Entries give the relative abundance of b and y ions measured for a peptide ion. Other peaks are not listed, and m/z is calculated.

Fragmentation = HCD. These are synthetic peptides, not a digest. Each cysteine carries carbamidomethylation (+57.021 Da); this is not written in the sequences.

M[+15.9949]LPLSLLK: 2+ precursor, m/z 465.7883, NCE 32
147.113 ... 0.10 y(1)
260.197 ... 0.08 y(2)
261.127 ... 0.13 b(2)
335.729 ... 0.17 y(6)^2
358.180 ... 0.01 b(3)
373.281 ... 0.05 y(3)
460.313 ... 0.17 y(4)
471.264 ... 0.01 b(4)
558.296 ... 0.01 b(5)
573.397 ... 0.08 y(5)
670.450 ... 1.00 y(6)
783.534 ... 0.04 y(7)

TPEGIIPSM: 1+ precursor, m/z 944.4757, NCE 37
199.108 ... 0.43 b(2)
237.090 ... 0.16 y(2)
328.150 ... 0.16 b(3)
334.143 ... 0.29 y(3)
385.172 ... 1.00 b(4)
447.227 ... 0.05 y(4)
498.256 ... 0.44 b(5)
611.340 ... 0.04 b(6)

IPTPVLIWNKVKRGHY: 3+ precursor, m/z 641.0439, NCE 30
182.081 ... 0.15 y(1)
211.144 ... 0.14 b(2)
312.192 ... 0.08 b(3)
319.140 ... 0.02 y(2)
376.162 ... 0.02 y(3)
380.217 ... 0.01 y(6)^2
501.286 ... 0.02 y(8)^2
508.313 ... 0.02 b(5)
532.263 ... 0.02 y(4)
594.325 ... 0.07 y(9)^2
621.397 ... 0.02 b(6)
650.867 ... 0.09 y(10)^2
660.358 ... 0.04 y(5)
707.409 ... 0.21 y(11)^2
756.944 ... 0.09 y(12)^2
759.426 ... 0.04 y(6)
805.470 ... 1.00 y(13)^2
855.994 ... 0.30 y(14)^2
870.525 ... 0.01 b(15)^2
887.521 ... 0.02 y(7)
904.520 ... 0.27 y(15)^2
1001.564 ... 0.04 y(8)
1187.643 ... 0.04 y(9)
1300.727 ... 0.02 y(10)
1413.811 ... 0.01 y(11)

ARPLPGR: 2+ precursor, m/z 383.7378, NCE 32
175.119 ... 0.30 y(1)
221.642 ... 0.25 y(4)^2
232.140 ... 0.13 y(2)
268.171 ... 0.04 b(5)^2
325.198 ... 0.20 b(3)
438.282 ... 0.03 b(4)
442.277 ... 1.00 y(4)
535.335 ... 0.15 b(5)
592.357 ... 0.12 b(6)

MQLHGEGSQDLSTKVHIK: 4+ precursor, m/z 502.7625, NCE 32
147.113 ... 1.00 y(1)
260.106 ... 0.31 b(2)
260.197 ... 0.29 y(2)
363.237 ... 0.08 y(6)^2
373.190 ... 0.10 b(3)
397.256 ... 0.19 y(3)
406.753 ... 0.30 y(7)^2
463.295 ... 0.38 y(8)^2
484.716 ... 0.07 b(9)^2
496.324 ... 0.27 y(4)
520.809 ... 0.13 y(9)^2
542.230 ... 0.24 b(10)^2
545.953 ... 0.51 y(15)^3
567.271 ... 0.06 b(5)
583.648 ... 0.39 y(16)^3
624.419 ... 0.14 y(5)
626.334 ... 0.30 y(17)^3
656.865 ... 0.37 y(12)^2
696.313 ... 0.11 b(6)
721.386 ... 0.13 y(13)^2
725.467 ... 0.27 y(6)
749.897 ... 0.51 y(14)^2
753.335 ... 0.08 b(7)
812.499 ... 0.57 y(7)
818.426 ... 0.21 y(15)^2
925.583 ... 0.07 y(8)

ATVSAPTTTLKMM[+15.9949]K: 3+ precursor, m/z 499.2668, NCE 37
147.113 ... 0.18 y(1)
173.092 ... 0.38 b(2)
294.148 ... 0.08 y(2)
384.211 ... 0.02 y(6)^2
425.189 ... 0.22 y(3)
434.735 ... 0.07 y(7)^2
485.259 ... 0.15 y(8)^2
533.785 ... 1.00 y(9)^2
553.284 ... 0.22 y(4)
569.304 ... 0.15 y(10)^2
612.820 ... 0.09 y(11)^2
666.368 ... 0.15 y(5)
729.378 ... 0.03 b(8)
767.415 ... 0.26 y(6)
868.463 ... 0.39 y(7)
969.511 ... 0.33 y(8)
1066.563 ... 0.25 y(9)

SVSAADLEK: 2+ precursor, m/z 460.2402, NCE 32
147.113 ... 0.08 y(1)
187.108 ... 0.33 b(2)
274.140 ... 0.03 b(3)
276.155 ... 0.12 y(2)
323.674 ... 0.01 y(6)^2
367.190 ... 0.01 y(7)^2
389.239 ... 0.14 y(3)
416.724 ... 0.01 y(8)^2
504.266 ... 0.09 y(4)
575.304 ... 0.18 y(5)
646.341 ... 0.11 y(6)
733.373 ... 1.00 y(7)
832.441 ... 0.01 y(8)

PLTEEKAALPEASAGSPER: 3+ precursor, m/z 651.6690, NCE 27
175.119 ... 0.15 y(1)
211.144 ... 0.34 b(2)
312.192 ... 0.10 b(3)
401.214 ... 0.12 y(3)
441.234 ... 0.08 b(4)
477.269 ... 0.17 b(9)^2
488.246 ... 0.12 y(4)
500.738 ... 1.00 y(10)^2
525.795 ... 0.06 b(10)^2
545.268 ... 0.66 y(5)
557.280 ... 0.12 y(11)^2
570.277 ... 0.15 b(5)
590.316 ... 0.20 b(11)^2
616.305 ... 0.50 y(6)
625.835 ... 0.19 b(12)^2
669.351 ... 0.12 b(13)^2
698.372 ... 0.07 b(6)
703.337 ... 0.53 y(7)
769.409 ... 0.08 b(7)
774.374 ... 0.46 y(8)
840.446 ... 0.13 b(8)
871.931 ... 0.20 y(17)^2
903.417 ... 0.18 y(9)
928.473 ... 0.12 y(18)^2
953.530 ... 0.44 b(9)
1000.469 ... 0.37 y(10)

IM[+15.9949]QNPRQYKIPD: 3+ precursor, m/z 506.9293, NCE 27
134.045 ... 0.02 y(1)
231.098 ... 1.00 y(2)
261.127 ... 0.11 b(2)
344.182 ... 0.07 y(3)
378.695 ... 0.02 b(6)^2
389.185 ... 0.02 b(3)
442.724 ... 0.01 b(7)^2
503.228 ... 0.02 b(4)
508.780 ... 0.09 y(8)^2
524.256 ... 0.02 b(8)^2
565.801 ... 0.07 y(9)^2
588.303 ... 0.34 b(9)^2
629.831 ... 0.41 y(10)^2
644.845 ... 0.25 b(10)^2
703.348 ... 0.42 y(11)^2
1016.552 ... 0.01 y(8)
1047.504 ... 0.02 b(8)
1175.599 ... 0.06 b(9)

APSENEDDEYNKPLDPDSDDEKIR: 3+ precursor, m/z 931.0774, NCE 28
169.097 ... 0.15 b(2)
175.119 ... 0.06 y(1)
256.129 ... 0.07 b(3)
385.172 ... 0.10 b(4)
416.298 ... 0.04 y(3)
431.717 ... 0.01 y(7)^2
499.215 ... 0.06 b(5)
537.757 ... 0.42 y(9)^2
545.341 ... 0.12 y(4)
595.270 ... 0.08 y(10)^2
628.257 ... 0.08 b(6)
660.367 ... 0.08 y(5)
700.339 ... 0.45 y(12)^2
743.284 ... 0.06 b(7)
745.307 ... 0.02 b(13)^2
764.386 ... 0.09 y(13)^2
801.850 ... 0.04 b(14)^2
821.408 ... 0.06 y(14)^2
858.311 ... 0.07 b(8)
859.363 ... 0.35 b(15)^2
862.427 ... 0.15 y(7)
902.939 ... 0.07 y(15)^2
965.403 ... 0.03 b(17)^2
967.461 ... 0.08 y(16)^2
977.453 ... 0.05 y(8)
987.354 ... 0.11 b(9)
1024.974 ... 0.09 y(17)^2
1066.432 ... 0.02 b(19)^2
1074.506 ... 1.00 y(9)
1082.487 ... 0.11 y(18)^2
1147.009 ... 0.08 y(19)^2
1150.417 ... 0.08 b(10)
1189.533 ... 0.15 y(10)
1204.030 ... 0.11 y(20)^2
1264.460 ... 0.09 b(11)
1268.552 ... 0.06 y(21)^2
1302.617 ... 0.05 y(11)
1309.057 ... 0.02 b(23)^2
1312.068 ... 0.18 y(22)^2
1360.594 ... 0.02 y(23)^2
1392.555 ... 0.10 b(12)
1399.670 ... 0.40 y(12)
1717.719 ... 0.03 b(15)